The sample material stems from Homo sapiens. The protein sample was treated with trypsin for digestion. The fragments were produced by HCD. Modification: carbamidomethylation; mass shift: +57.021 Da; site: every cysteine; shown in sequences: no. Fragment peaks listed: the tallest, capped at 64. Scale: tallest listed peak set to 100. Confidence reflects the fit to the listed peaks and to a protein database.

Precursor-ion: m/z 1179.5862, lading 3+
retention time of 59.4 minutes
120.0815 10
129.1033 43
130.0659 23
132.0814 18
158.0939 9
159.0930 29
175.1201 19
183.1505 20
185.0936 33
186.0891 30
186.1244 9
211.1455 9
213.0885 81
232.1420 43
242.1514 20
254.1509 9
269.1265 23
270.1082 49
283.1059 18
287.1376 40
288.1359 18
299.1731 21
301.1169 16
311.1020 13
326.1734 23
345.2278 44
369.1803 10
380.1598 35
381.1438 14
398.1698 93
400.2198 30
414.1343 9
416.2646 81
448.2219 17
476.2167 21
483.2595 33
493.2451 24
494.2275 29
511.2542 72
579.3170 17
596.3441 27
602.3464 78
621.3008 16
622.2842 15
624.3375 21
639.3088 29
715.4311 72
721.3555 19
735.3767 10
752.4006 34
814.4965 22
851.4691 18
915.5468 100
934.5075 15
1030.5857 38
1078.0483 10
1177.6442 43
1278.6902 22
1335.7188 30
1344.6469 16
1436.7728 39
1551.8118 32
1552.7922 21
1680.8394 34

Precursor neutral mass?
A neutral mass of 3535.737 Da follows from (m/z − 1.00728) × 3.

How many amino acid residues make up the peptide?
Number of residues: 32.

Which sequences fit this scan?
LPDGQLQVTWEDSTTGKEDTGTFDTVLWAIGR
Confidence: confident
Other possibilities: none

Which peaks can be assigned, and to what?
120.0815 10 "imm. F"
129.1033 43 "unassigned"
130.0659 23 "unassigned"
132.0814 18 "unassigned"
158.0939 9 "y1-NH3"
159.0930 29 "imm. W"
175.1201 19 "y1"
183.1505 20 "a2"
185.0936 33 "int(PD-CO)"
186.0891 30 "int(GQ)"
186.1244 9 "int(GK)"
211.1455 9 "b2"
213.0885 81 "int(PD)"
232.1420 43 "y2"
242.1514 20 "int(QL)"
254.1509 9 "unassigned"
269.1265 23 "unassigned"
270.1082 49 "int(PDG)"
283.1059 18 "unassigned"
287.1376 40 "unassigned"
288.1359 18 "int(TW)"
299.1731 21 "int(GQL)"
301.1169 16 "int(DGQ)"
311.1020 13 "unassigned"
326.1734 23 "b3"
345.2278 44 "y3"
369.1803 10 "unassigned"
380.1598 35 "unassigned"
381.1438 14 "unassigned"
398.1698 93 "int(PDGQ)"
400.2198 30 "unassigned"
414.1343 9 "unassigned"
416.2646 81 "y4"
448.2219 17 "unassigned"
476.2167 21 "unassigned"
483.2595 33 "a5"
493.2451 24 "b5-H2O"
494.2275 29 "b5-NH3"
511.2542 72 "b5"
579.3170 17 "unassigned"
596.3441 27 "a6"
602.3464 78 "y5"
621.3008 16 "unassigned"
622.2842 15 "unassigned"
624.3375 21 "b6"
639.3088 29 "unassigned"
715.4311 72 "y6"
721.3555 19 "unassigned"
735.3767 10 "b7-NH3"
752.4006 34 "b7"
814.4965 22 "y7"
851.4691 18 "b8"
915.5468 100 "y8"
934.5075 15 "b9-H2O"
1030.5857 38 "y9"
1078.0483 10 "y20^2+"
1177.6442 43 "y10"
1278.6902 22 "y11"
1335.7188 30 "y12"
1344.6469 16 "unassigned"
1436.7728 39 "y13"
1551.8118 32 "unassigned"
1552.7922 21 "unassigned"
1680.8394 34 "y15"

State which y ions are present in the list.
y1, y2, y3, y4, y5, y6, y7, y8, y9, y10, y11, y12, y13, y15 and y20.

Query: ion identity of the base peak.
The ion y8 accounts for m/z 915.5468: the last 8 residues (TVLWAIGR), charge 1+.

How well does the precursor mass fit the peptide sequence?
The calculated m/z is 1179.5775, so the error is +7.4 ppm.